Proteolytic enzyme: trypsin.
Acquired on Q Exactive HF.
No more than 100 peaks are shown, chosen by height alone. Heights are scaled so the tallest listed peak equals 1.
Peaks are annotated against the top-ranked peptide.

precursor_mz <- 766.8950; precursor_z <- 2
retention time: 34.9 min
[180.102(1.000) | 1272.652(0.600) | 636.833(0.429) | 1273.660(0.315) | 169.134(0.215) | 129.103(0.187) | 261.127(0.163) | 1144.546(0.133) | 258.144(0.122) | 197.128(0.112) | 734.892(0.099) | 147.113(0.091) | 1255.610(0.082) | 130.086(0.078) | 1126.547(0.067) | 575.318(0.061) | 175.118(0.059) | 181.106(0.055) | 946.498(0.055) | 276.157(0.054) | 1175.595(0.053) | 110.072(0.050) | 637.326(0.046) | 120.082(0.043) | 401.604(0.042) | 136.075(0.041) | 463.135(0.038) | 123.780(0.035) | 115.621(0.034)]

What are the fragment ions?
- 1272.652: y10
- 636.833: y10^2
- 1273.660: y10 M+1
- 129.103: y1-H2O
- 261.127: b2
- 1144.546: b9
- 258.144: y2-H2O
- 197.128: b2-CH4SO
- 734.892: precursor-CH4SO^2
- 147.113: y1
- 130.086: y1-NH3
- 575.318: y4
- 276.157: y2
- 1175.595: y9

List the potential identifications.
LM[+15.9949]PTEVRDWLEK [firm]